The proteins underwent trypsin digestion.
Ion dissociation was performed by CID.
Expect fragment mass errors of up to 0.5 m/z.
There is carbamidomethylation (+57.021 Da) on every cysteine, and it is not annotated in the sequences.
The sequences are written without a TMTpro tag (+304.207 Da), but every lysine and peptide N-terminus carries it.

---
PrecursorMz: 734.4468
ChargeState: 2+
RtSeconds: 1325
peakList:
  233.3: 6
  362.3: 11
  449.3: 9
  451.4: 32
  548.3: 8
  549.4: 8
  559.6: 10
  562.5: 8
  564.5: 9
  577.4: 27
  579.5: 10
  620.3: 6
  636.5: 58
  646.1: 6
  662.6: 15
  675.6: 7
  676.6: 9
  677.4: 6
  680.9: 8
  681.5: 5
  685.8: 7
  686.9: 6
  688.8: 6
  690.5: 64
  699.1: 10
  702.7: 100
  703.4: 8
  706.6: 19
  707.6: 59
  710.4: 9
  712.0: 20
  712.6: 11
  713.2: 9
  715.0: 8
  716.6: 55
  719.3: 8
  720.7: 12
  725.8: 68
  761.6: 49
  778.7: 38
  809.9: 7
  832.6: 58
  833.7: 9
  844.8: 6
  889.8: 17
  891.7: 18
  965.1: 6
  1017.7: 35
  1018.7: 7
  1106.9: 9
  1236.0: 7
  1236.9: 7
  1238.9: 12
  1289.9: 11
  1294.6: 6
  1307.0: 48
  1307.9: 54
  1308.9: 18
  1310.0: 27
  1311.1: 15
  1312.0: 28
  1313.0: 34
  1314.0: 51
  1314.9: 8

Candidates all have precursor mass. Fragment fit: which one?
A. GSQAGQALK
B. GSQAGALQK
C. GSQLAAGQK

C
The number of matched b and y ions is 9 for A, 9 for B and 15 for C.

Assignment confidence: almost certain, 99%
Assigned peaks: b1 at 362.3, b2 at 449.3, y1 at 451.4, a3 at 549.4, y2-NH3 at 562.5, b3 at 577.4, y2 at 579.5, y3 at 636.5, a4 at 662.6, b4 at 690.5, y4 at 707.6, p-H2O²⁺ at 725.8, b5 at 761.6, y5 at 778.7, b6 at 832.6, b6 isotope at 833.7, b7 at 889.8, y6 at 891.7, b8 at 1017.7, b8 isotope at 1018.7, y8 at 1106.9